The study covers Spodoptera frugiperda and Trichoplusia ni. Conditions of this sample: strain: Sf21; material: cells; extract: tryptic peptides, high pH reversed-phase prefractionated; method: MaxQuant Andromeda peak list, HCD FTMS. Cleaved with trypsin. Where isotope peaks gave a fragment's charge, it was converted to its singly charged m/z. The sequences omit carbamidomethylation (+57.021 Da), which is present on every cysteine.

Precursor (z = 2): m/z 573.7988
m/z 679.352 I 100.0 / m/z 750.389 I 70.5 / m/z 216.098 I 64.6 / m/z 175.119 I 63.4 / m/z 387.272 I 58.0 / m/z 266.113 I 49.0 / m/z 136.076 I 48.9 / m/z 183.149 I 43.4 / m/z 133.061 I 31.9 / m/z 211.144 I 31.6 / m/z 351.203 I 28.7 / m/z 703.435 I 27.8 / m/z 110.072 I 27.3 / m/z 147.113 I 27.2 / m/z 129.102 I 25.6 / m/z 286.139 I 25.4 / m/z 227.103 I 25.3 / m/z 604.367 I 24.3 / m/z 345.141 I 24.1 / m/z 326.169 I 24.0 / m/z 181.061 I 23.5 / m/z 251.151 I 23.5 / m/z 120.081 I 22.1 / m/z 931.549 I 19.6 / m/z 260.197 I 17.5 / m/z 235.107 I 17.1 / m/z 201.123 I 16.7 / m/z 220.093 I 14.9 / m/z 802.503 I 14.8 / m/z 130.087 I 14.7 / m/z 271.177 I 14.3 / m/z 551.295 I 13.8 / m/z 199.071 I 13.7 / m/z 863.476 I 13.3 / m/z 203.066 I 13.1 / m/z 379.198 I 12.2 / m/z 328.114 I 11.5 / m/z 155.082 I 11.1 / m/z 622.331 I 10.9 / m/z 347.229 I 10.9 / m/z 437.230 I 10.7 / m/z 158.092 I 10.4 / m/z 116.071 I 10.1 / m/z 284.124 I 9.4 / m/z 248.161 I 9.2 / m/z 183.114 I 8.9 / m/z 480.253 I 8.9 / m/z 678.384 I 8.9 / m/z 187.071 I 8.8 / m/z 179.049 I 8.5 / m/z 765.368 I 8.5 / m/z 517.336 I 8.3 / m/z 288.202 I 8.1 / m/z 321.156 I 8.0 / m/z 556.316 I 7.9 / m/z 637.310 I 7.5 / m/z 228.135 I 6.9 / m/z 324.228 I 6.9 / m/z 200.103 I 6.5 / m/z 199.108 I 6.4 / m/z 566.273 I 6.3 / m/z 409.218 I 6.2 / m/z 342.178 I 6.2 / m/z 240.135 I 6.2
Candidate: EGPLAGAAAAYR
Confidence: firm
Chemical formula: C50H79N15O16
Calculated mass: 1145.5829 Da
Intensity explained: 33%
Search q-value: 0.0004
Measured neutral mass: 1145.583 Da
Residues the ladder does not order: E1-G2, A10-Y11
Assigned peaks:
ion	m/z
Y immonium	136.076
y1-NH3	158.092
y1	175.119
b2	187.071
AGA internal	200.103
b3-H2O	266.113
b3	284.124
y2-NH3	321.156
b4-H2O	379.198
y3	409.218
y4	480.253
y5	551.295
y6	622.331
y7	679.352
y8	750.389
y9	863.476